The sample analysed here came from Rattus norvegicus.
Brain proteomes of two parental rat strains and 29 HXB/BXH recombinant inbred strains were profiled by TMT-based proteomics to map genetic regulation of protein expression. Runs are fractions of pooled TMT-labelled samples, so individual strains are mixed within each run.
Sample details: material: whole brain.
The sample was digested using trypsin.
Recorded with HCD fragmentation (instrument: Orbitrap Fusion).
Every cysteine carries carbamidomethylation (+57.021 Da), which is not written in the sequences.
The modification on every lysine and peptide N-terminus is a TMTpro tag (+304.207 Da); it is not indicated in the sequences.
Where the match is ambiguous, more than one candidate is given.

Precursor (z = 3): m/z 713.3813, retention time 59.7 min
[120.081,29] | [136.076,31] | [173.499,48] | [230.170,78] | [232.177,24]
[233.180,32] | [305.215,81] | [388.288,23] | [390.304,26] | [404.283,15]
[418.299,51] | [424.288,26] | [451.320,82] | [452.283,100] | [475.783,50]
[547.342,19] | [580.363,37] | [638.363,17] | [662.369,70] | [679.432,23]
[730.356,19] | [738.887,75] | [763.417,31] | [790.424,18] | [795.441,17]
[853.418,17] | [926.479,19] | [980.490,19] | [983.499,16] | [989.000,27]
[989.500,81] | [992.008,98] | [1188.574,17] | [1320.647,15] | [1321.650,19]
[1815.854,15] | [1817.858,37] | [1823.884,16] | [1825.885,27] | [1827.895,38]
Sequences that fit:
* LEDTYFDRDVEK 0.99
Elemental formula: C83[13C]14H150N18[15N]4O31
Calculated mass: 2137.1188 Da
Protein's organism: Rattus norvegicus
Order not fixed by the main ion series: F6-D7, R8-D9
Interpreted peaks: immonium F 120.081; immonium Y 136.076; intact tag 305.215; a(1) 390.304; b(1) 418.299; y(1) 451.320; y(5)^2 475.783; b(2) 547.342; y(2) 580.363; b(3) 662.369; y(3) 679.432; b(9)^2 730.356; y(9)^2 738.887; b(4) 763.417; b(5) 926.479; b(7) 1188.574